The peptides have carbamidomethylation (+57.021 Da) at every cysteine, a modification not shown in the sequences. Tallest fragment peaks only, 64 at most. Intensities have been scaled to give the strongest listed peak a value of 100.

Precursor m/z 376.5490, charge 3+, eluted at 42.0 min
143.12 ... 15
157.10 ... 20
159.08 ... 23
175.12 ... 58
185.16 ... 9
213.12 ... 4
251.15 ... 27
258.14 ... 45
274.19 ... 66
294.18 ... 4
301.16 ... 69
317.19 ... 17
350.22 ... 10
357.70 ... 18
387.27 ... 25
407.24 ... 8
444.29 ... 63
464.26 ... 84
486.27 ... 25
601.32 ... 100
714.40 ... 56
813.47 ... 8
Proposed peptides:
* GVSAVIHFAAR | very high
Formula: C51H82N16O13
Explained intensity: 75%
Bonds covered: 7 of 10
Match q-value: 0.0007
Neutral mass: 1126.625 Da
Peak labels: b2 at 157.10, SA internal at 159.08, y1 at 175.12, IH internal at 251.15, VSA internal at 258.14, y5++ at 301.16, y3 at 317.19, VIH internal at 350.22, y6++ at 357.70, y7++ at 407.24, y4 at 464.26, y9++ at 486.27, y5 at 601.32, y6 at 714.40, y7 at 813.47

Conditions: Experimental condition: organism: Homo sapiens; material: dental calculus (ancient). Protease used: trypsin. Data were collected on Q Exactive HF.